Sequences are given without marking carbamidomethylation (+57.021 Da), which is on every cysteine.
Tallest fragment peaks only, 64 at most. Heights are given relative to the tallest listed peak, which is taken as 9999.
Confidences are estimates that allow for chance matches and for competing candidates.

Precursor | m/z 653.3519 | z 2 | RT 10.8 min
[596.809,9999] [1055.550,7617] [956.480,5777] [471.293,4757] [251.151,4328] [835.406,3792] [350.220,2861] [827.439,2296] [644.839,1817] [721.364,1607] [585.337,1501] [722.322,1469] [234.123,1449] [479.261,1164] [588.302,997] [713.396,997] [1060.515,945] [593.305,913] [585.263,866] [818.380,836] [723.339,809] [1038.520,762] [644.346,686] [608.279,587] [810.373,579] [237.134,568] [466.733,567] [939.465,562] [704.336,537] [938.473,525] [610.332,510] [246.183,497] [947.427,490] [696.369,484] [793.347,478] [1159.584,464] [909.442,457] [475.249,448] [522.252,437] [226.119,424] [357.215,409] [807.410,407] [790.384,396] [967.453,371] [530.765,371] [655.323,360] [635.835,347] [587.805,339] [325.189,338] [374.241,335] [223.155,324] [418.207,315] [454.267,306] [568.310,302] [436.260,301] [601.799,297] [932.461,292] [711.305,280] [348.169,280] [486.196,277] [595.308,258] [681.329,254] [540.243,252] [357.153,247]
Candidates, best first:
1. IHVENQNPQVK: very strong
Modified residues: none; Chemical formula: C56H92N18O18; Calculated monoisotopic mass: 1304.6837 Da; Matched intensity: 82%; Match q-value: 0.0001; Residues whose order the peaks leave open: none
Peak assignments: 246.183 y2 | 374.241 y3 | 471.293 y4 | 585.337 y5 | 713.396 y6 | 827.439 y7 | 956.480 y8 | 1055.550 y9 | 596.809 y10^2 | 251.151 b2 | 350.220 b3 | 479.261 b4 | 593.305 b5 | 721.364 b6 | 835.406 b7 | 418.207 b7^2 | 932.461 b8 | 466.733 b8^2 | 1060.515 b9 | 530.765 b9^2 | 1159.584 b10 | 357.215 y3-NH3 | 454.267 y4-NH3 | 568.310 y5-NH3 | 696.369 y6-NH3 | 938.473 y8-H2O | 1038.520 y9-NH3 | 587.805 y10-H2O^2 | 704.336 b6-NH3 | 818.380 b7-NH3 | 522.252 b9-NH3^2 | 223.155 a2 | 807.410 a7 | 644.346 parent-H2O^2 | 644.839 parent-NH3^2 | 226.119 int PQ | 237.134 int HV | 325.189 int PQV | 357.153 int NQN | 486.196 int ENQN

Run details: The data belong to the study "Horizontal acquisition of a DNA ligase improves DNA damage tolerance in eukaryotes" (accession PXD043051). Sample origin: Adineta vaga. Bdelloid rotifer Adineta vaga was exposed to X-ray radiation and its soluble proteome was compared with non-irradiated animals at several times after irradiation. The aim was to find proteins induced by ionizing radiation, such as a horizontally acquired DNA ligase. Recorded for this sample: material: whole animal soluble protein extract. Proteolysis: trypsin. Instrument used: timsTOF Pro.